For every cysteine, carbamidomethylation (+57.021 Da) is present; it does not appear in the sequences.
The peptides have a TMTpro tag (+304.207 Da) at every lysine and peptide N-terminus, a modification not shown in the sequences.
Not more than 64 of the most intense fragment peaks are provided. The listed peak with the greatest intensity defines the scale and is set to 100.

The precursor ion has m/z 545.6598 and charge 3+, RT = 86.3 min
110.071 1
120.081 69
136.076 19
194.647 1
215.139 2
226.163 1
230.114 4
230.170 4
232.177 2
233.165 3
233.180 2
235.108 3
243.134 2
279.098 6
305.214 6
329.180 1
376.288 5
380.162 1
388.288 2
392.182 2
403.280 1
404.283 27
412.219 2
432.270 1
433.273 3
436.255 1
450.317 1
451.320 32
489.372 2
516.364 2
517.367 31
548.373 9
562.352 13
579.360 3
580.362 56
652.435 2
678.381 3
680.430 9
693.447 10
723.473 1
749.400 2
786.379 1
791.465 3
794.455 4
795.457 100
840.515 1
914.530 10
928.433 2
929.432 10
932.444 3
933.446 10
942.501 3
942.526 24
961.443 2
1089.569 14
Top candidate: VIYDFIEK
Conf.: 99%
Other possibilities: none close
Modifications: only the fixed ones | Chemical formula: C66[13C]14H125N11[15N]4O20 | Calculated monoisotopic mass: 1633.9576 Da | Error: -0.0 ppm | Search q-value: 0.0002 | Residues whose order the peaks leave open: none
Fragment ions: immonium F 120.081, immonium Y 136.076, IE-CO internal 215.139, y1++ 226.163, IE internal 243.134, YD internal 279.098, whole tag 305.214, a1 376.288, IYD internal 392.182, b1 404.283, y1 451.320, a2 489.372, b2 517.367, y2-H2O 562.352, y2 580.362, a3 652.435, b3 680.430, y3 693.447, b4 795.457, y4 840.515, a5 914.530, b5 942.526

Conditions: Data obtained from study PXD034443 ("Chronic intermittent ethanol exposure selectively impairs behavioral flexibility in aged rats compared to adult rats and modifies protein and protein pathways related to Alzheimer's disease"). Source species: Rattus norvegicus. Sample details: material: hippocampus; time: aged (70 weeks old at start); tmt mix: ethanol gavage and water gavage rats; fraction: 9. Peptides were produced with trypsin as the protease. Data were collected on Q Exactive HF.